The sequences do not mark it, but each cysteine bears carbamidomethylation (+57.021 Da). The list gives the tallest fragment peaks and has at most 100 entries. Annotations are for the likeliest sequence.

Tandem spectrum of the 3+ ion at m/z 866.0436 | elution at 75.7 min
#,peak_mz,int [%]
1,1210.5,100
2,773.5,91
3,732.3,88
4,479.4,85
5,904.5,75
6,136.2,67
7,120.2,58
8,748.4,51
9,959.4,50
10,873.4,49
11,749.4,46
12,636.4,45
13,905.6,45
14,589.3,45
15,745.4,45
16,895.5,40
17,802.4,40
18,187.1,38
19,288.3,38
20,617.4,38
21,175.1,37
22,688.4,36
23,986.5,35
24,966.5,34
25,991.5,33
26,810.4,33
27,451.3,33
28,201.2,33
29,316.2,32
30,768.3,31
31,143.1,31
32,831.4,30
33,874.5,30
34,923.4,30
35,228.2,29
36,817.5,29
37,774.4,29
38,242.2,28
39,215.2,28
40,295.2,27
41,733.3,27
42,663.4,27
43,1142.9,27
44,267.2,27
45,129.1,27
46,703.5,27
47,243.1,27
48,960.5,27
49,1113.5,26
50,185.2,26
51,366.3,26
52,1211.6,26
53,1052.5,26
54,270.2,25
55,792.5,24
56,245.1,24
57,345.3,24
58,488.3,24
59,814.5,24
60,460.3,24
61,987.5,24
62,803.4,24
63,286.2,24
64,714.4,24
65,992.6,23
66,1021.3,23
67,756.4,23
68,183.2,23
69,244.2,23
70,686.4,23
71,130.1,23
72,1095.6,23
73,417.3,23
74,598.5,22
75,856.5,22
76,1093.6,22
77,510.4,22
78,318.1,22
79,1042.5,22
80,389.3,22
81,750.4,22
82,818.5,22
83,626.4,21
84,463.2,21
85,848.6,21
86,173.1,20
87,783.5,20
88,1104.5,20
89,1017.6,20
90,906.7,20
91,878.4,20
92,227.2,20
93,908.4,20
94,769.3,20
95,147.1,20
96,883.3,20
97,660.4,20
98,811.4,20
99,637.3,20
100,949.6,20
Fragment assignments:
y1 +R	175.1
y3 +AV	345.3
y4 +D	460.3
y5 +E	589.3
y6 +V	688.4
y7 +E	817.5
y8 +S	904.5
y9 +L	1017.6
y10 +S	1104.5
y11^2 +E	617.4
b3 +DSD	318.1
b4 +V	417.3
b8	908.4
immonium Y	136.2
y8 isotope	905.6
Best match: DSDVDYNVYYEESLSEVEDAVR
Match probability: 99%
Also possible: none in contention
Chemical formula: C111H162N26O46
Monoisotopic mass: 2595.1137 Da
Matched intensity: 17%
Bond coverage: 13 of 21
Protein: Uncharacterized protein (A0A913XVT4)
Measured neutral mass: 2595.109 Da

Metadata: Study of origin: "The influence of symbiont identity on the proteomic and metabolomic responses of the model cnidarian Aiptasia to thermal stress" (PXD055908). Sample: Exaiptasia diaphana. Sample conditions: material: host tissue fraction (symbionts removed). The digestion used trypsin. Data were collected with HCD fragmentation on Orbitrap Fusion Lumos. The fragment scans are low resolution (about ±0.5 m/z).